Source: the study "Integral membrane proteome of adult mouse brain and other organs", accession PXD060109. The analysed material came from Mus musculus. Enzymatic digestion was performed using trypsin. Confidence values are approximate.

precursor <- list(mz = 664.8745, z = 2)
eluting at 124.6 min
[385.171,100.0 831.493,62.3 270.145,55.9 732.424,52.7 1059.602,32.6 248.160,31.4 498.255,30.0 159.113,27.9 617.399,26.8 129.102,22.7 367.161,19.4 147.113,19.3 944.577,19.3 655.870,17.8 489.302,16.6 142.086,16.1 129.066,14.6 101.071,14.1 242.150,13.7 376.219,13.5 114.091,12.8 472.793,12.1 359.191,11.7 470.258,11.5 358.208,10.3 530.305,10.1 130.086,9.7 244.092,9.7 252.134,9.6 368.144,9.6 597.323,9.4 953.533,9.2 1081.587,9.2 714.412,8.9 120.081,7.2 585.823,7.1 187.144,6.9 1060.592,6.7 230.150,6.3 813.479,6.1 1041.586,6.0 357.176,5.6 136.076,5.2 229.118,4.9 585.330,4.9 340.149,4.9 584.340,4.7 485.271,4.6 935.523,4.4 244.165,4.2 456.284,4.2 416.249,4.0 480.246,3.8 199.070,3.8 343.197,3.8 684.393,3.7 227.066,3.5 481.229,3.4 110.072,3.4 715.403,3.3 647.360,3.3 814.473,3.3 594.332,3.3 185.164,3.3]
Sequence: [Formyl]-LQDLVDKLQTK, 0.75
Precursor neutral mass: 1327.734 Da
Interpreted peaks:
385.171	b3
831.493	y7
270.145	b2
732.424	y6
1059.602	y9
248.160	y2
498.255	b4
617.399	y5
129.102	y1-H2O
367.161	b3-H2O
147.113	y1
944.577	y8
655.870	precursor-H2O++
489.302	y4
142.086	b1
101.071	immonium Q
242.150	a2
376.219	y3
114.091	a1
472.793	y8++
359.191	y3-NH3
470.258	a4
358.208	y3-H2O
530.305	y9++
130.086	y1-NH3
244.092	internal QD
252.134	b2-H2O
368.144	b3-NH3
597.323	b5
953.533	b8
1081.587	b9
714.412	y6-H2O
585.823	y10-NH3++
230.150	y2-H2O
813.479	y7-H2O
1041.586	y9-H2O
357.176	a3
229.118	internal DL
585.330	y10-H2O++
485.271	internal DKLQ
935.523	b8-H2O
456.284	internal LVDK
416.249	y7++
480.246	b4-H2O
343.197	internal VDK
481.229	b4-NH3
715.403	y6-NH3
814.473	y7-NH3
594.332	y10++